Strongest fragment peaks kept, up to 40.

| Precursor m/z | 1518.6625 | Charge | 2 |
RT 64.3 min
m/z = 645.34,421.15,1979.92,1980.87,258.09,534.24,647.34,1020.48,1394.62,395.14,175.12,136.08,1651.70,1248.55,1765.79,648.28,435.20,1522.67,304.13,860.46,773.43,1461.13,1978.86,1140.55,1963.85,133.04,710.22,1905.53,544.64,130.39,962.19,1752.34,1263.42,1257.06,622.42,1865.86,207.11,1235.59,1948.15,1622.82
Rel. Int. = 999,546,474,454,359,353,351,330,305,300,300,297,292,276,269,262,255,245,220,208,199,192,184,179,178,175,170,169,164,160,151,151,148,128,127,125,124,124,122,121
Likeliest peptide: AYC(cam)EPC(cam)YINTLEQC(cam)N(deam)VC(cam)SKPIMER - 85%; else AYC(cam)EPC(cam)YINTLEQ(deam)C(cam)NVC(cam)SKPIMER - 15%
Chemical formula: C126H198N34O43S5
Mass error: +4.9 ppm
Order taken from the database: A1-C3, P5-I8, T10-L11, C14-V16, P20-I21, M22-E23
Interpreted peaks, assuming the first: y1 = 175.12 | y3 = 435.20 | y5 = 645.34 | y6 = 773.43 | y7 = 860.46 | y8 = 1020.48 | y11 = 1394.62 | y12 = 1522.67 | y13 = 1651.70 | y15 = 1865.86 | y16 = 1979.92 | y20^2 = 1257.06 | b3 = 395.14 | y20-NH3^2 = 1248.55 | a2 = 207.11 | internal-PC(cam) = 258.09 | internal-PC(cam)Y = 421.15 | internal-PC(cam)YI = 534.24 | internal-PC(cam)YIN = 648.28 | immonium C(cam) = 133.04 | immonium Y = 136.08

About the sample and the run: Sample organism: Homo sapiens. Recorded for this sample: clinical group: histologically normal; time: adult; material: urinary bladder; extract: basic reversed-phase peptide fractionation; method: basic reversed-phase fractionation, LTQ Orbitrap Elite; fraction: 08. Protein digestion was performed with trypsin. Fragmentation mode: HCD.